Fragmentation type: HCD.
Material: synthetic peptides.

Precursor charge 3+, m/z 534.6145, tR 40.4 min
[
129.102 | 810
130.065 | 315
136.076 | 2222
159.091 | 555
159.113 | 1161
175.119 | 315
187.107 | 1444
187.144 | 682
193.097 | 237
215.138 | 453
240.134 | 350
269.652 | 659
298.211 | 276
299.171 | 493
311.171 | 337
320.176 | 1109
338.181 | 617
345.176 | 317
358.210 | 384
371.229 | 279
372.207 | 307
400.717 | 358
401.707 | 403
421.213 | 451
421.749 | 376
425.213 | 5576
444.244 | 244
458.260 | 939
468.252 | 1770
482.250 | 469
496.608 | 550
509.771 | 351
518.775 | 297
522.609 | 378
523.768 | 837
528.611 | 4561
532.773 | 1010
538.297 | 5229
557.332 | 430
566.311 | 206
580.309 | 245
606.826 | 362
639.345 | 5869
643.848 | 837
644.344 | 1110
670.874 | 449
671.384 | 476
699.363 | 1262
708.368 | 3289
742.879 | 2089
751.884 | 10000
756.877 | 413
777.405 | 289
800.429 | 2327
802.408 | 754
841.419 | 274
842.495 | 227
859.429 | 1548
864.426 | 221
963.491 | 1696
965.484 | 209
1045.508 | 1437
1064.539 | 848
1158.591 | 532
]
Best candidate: VSEKIWGYTLSYR 99%
PTMs: none
Elemental formula: C75H112N18O21
Calculated mass: 1600.8249 Da
Mass error: -2.0 ppm
Share of listed intensity explained: 87%
Fragment assignments:
immonium Y: 136.076
immonium W: 159.091
a2: 159.113
y1: 175.119
b2: 187.107
internal TL-CO: 187.144
internal TL: 215.138
y4++: 269.652
y5-H2O++: 311.171
y5++: 320.176
y2: 338.181
internal SEK: 345.176
internal EKI: 371.229
b6++: 372.207
b7++: 400.717
y6++: 401.707
y7-H2O++: 421.213
y3: 425.213
b4: 444.244
internal SEKI: 458.260
b8++: 482.250
b9-H2O++: 523.768
p-H2O+++: 528.611
b9++: 532.773
y4: 538.297
b5: 557.332
b10-H2O++: 580.309
y5: 639.345
y10++: 643.848
y10++ isotope: 644.344
y11-H2O++: 699.363
y11++: 708.368
y12-H2O++: 742.879
y12++: 751.884
b7: 800.429
y6: 802.408
y7-H2O: 841.419
y7: 859.429
b8: 963.491
y8: 1045.508
b9: 1064.539
y9: 1158.591